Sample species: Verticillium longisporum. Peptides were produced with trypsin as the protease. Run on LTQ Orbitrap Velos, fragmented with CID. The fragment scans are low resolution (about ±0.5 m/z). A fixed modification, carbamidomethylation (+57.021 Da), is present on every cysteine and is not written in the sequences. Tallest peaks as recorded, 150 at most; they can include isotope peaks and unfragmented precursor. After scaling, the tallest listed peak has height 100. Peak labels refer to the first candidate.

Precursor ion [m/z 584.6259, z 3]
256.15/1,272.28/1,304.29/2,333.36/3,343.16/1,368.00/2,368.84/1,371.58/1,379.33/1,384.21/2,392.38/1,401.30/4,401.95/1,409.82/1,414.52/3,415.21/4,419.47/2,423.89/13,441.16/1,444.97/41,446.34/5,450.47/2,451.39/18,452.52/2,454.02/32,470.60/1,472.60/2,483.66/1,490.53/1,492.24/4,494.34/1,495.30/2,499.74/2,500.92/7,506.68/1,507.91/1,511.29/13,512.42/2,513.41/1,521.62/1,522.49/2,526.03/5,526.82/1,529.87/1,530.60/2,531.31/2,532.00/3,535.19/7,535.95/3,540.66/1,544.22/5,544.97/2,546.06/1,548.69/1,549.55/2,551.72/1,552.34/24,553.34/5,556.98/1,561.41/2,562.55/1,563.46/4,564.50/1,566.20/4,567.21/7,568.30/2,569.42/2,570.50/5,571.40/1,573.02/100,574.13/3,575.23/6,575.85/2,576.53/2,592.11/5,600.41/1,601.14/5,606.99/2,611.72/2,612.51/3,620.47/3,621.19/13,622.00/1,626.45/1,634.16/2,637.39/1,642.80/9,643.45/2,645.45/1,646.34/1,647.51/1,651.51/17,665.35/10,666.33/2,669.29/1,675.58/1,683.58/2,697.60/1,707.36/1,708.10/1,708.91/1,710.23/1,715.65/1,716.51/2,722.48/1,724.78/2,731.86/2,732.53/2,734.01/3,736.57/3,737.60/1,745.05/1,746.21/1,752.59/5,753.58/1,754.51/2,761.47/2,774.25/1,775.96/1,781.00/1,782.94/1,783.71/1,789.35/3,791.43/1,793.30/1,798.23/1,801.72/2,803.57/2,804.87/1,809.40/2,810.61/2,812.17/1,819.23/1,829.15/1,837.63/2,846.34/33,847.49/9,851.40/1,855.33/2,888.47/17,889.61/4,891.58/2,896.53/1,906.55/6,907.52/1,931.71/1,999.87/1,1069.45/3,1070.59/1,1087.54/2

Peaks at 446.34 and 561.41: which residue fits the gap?
The residue matching the gap of 115.07 is aspartate (D), residue mass 115.03.

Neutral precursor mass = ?
The calculation (m/z − 1.00728) × 3 returns 1750.856 Da.

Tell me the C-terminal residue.
R, that is, arginine.

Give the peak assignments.
304.29 y2
423.89 b8^2
444.97 y8-H2O^2
446.34 b4
451.39 y3
452.52 y3 iso1
454.02 y8^2
500.92 b10^2
552.34 y4
553.34 y4 iso1
561.41 b5
642.80 b13-H2O^2 or b13-NH3^2
651.51 b13^2
665.35 y5
666.33 y5 iso1
732.53 b7
752.59 y6
753.58 y6 iso1
809.40 y7
846.34 b8
847.49 b8 iso1
888.47 y8-H2O
889.61 y8-H2O iso1
906.55 y8
907.52 y8 iso1
1087.54 b11

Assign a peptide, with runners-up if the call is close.
KGFIDNGNPGSITFER (prob. 99%)

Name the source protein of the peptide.
Pel9A-like right handed beta-helix region domain-containing protein (BN1723_015746, A0A0G4N219), residues 295 to 310; the same sequence is also encoded elsewhere (other genes: 2).